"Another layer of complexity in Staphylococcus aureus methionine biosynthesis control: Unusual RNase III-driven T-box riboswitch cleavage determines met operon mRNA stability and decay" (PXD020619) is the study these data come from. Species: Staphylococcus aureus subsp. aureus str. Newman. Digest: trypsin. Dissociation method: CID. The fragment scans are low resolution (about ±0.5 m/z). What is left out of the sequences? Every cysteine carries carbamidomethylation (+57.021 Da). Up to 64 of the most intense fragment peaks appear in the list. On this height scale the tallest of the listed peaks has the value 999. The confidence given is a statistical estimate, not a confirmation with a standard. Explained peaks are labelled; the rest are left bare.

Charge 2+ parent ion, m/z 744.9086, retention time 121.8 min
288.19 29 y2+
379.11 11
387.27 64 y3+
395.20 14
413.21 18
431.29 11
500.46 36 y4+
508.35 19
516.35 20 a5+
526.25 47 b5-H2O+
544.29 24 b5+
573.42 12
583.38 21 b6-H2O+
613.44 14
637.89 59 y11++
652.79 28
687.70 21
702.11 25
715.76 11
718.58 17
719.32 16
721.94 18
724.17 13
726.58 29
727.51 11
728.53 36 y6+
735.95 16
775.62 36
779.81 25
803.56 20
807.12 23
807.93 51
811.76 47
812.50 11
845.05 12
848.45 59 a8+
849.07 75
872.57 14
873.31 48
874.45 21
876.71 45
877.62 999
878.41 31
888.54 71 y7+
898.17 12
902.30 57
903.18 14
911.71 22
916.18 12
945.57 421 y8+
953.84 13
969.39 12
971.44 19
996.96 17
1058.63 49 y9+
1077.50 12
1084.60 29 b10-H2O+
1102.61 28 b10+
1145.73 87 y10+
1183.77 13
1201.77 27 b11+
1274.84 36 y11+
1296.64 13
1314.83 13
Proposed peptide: TLESIGCDLLVIR
Posterior probability: 99%
Modifications: only the fixed ones | Molecular formula: C64H113N17O21S | Calculated mass: 1487.8018 Da | Mass error: +0.6 ppm | Matched intensity: 36% | Measured neutral mass: 1487.803 Da | Residues whose order the peaks leave open: T1-L2, D8-L9, I12-R13